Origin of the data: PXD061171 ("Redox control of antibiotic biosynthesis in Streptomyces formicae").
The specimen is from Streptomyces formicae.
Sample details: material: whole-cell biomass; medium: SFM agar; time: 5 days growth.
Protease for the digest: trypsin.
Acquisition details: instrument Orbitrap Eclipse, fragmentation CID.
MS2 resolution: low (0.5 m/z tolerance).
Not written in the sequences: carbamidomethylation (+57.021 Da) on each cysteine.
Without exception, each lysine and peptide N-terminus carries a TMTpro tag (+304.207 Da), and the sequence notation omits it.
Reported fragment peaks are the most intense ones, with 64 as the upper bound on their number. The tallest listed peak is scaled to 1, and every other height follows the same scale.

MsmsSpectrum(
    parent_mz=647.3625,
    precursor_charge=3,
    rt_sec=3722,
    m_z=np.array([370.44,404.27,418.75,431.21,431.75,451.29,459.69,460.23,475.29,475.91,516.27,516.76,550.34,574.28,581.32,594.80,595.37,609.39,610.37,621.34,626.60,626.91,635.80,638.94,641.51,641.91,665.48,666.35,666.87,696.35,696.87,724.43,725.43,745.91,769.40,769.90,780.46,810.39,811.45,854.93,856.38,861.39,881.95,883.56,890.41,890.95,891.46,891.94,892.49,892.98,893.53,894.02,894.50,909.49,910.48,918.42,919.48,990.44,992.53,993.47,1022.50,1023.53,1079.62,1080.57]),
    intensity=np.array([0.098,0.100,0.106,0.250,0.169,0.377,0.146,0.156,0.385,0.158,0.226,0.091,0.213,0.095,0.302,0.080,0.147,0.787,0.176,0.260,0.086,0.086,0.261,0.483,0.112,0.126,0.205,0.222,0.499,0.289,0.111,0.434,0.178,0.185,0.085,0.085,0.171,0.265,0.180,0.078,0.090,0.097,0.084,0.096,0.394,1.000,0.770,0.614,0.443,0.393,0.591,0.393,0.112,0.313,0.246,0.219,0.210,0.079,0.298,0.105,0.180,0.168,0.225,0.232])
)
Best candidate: EYAAAVLGHDGTK
Conf.: 99%
Other possibilities: none in contention
PTMs: only the fixed ones | Molecular formula: C74[13C]14H140N18[15N]4O26 | Calculated mass: 1939.0660 Da | Matched intensity: 28% | Backbone bonds with an ion: 7 of 12 | Protein: Malonyl CoA-acyl carrier protein transacylase (KY5_7336, A0A291QLK1) | Species: Streptomyces formicae | Precursor neutral mass: 1939.066 Da
Peak assignments: [(431.21, "y5^2"), (451.29, "y1"), (460.23, "y6^2"), (516.27, "y7^2"), (609.39, "y3"), (610.37, "y3+i"), (641.51, "precursor-H2O^3"), (666.35, "b10^2"), (724.43, "y4"), (725.43, "y4+i"), (810.39, "b5"), (811.45, "b5+i"), (861.39, "y5"), (909.49, "b6"), (918.42, "y6"), (1022.50, "b7"), (1079.62, "b8")]